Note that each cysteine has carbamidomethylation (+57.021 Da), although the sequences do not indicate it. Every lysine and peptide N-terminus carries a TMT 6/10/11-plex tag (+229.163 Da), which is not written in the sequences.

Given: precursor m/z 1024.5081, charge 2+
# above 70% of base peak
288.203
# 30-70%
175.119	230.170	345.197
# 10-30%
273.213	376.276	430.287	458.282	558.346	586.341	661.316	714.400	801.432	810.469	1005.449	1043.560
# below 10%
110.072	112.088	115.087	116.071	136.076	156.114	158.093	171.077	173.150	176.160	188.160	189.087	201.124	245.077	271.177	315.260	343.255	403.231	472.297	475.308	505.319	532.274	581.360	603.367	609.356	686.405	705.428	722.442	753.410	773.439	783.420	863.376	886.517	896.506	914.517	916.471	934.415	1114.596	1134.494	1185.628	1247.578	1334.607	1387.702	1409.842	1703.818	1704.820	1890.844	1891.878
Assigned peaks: 112.09 -> immonium R-NH3, 158.09 -> y1-NH3+, 175.12 -> y1+, 201.12 -> internal SI, 230.17 -> intact tag, 245.08 -> internal DE, 271.18 -> y2-NH3+, 288.20 -> y2+, 345.20 -> b1+, 403.23 -> y3+, 430.29 -> a2+, 458.28 -> b2+, 532.27 -> y4+, 558.35 -> a3+, 586.34 -> b3+, 661.32 -> y5+, 686.41 -> a4+, 714.40 -> b4+, 773.44 -> a5+, 783.42 -> b5-H2O+, 801.43 -> b5+, 863.38 -> y7+, 886.52 -> a6+, 896.51 -> b6-H2O+, 914.52 -> b6+, 934.42 -> y8+, 1005.45 -> y9+, 1043.56 -> b7+, 1114.60 -> b8+, 1134.49 -> y10+, 1185.63 -> b9+, 1247.58 -> y11+, 1334.61 -> y12+, 1387.70 -> b11+, 1703.82 -> y15+, 1704.82 -> y15+ isotope
Interpretation: DLQQSIEAASDEEDLR (almost certain)
Molecular formula: C81[13C]4H139N22[15N]O35
Calculated monoisotopic mass: 2046.9908 Da
Intensity explained: 77%
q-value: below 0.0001
Organism: Mus musculus
Observed mass: 2047.002 Da

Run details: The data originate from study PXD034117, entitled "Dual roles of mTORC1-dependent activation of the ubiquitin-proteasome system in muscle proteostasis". The analysed material came from Mus musculus. Sample conditions: material: skeletal muscle. The protease used was trypsin. Instrument used: Q Exactive HF.